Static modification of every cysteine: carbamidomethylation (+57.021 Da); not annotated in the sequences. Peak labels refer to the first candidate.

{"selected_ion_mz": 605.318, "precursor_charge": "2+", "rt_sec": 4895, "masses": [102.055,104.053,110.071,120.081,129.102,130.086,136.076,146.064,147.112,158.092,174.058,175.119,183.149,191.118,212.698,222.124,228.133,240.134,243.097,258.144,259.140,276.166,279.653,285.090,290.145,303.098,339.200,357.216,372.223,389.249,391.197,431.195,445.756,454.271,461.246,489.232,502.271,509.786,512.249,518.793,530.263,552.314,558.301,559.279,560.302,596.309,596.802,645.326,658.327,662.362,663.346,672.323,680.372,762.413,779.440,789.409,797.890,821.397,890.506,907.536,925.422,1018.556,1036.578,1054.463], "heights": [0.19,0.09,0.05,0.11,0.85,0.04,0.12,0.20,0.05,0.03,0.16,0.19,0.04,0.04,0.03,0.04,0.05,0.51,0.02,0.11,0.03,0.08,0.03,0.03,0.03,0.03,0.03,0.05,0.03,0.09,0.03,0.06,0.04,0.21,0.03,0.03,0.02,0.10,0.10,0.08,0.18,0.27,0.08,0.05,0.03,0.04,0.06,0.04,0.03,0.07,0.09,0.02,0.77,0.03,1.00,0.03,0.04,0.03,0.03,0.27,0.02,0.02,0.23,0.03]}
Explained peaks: 175.119 = y1 +R | 276.166 = y2 +T | 389.249 = y3 +L | 552.314 = y4 +Y | 680.372 = y5 +Q | 779.440 = y6 +V | 907.536 = y7 +K | 454.271 = y7^2 | 1036.578 = y8 +E | 518.793 = y8^2 | 174.058 = b1 +[Acetyl]-M | 303.098 = b2 +E | 431.195 = b3 +K | 530.263 = b4 +V | 658.327 = b5 +Q | 158.092 = y1-NH3 | 259.140 = y2-NH3 | 372.223 = y3-NH3 | 662.362 = y5-H2O | 663.346 = y5-NH3 | 762.413 = y6-NH3 | 890.506 = y7-NH3 | 445.756 = y7-NH3^2 | 509.786 = y8-H2O^2 | 285.090 = b2-H2O | 512.249 = b4-H2O | 146.064 = a1 | 502.271 = a4 | 596.309 = p-H2O^2 | 596.802 = p-NH3^2 | 228.133 = internal VQ | 240.134 = internal EK-H2O | 258.144 = internal EK | 391.197 = internal VQY | 102.055 = E immonium | 104.053 = M immonium | 136.076 = Y immonium
Plausible peptides:
1) [Acetyl]-MEKVQYLTR, 99%
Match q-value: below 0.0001
Source protein: Phospholamban (Pln, P61014)
Protein's organism: Mus musculus
Neutral mass: 1208.621 Da
Stretches of unproven order: none

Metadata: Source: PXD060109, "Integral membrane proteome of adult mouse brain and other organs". Sample organism: Mus musculus. Experimental condition: genotype: wild type; material: heart; extract: integral membrane fraction (carbonate-extracted); time: adult. The sample was digested using trypsin.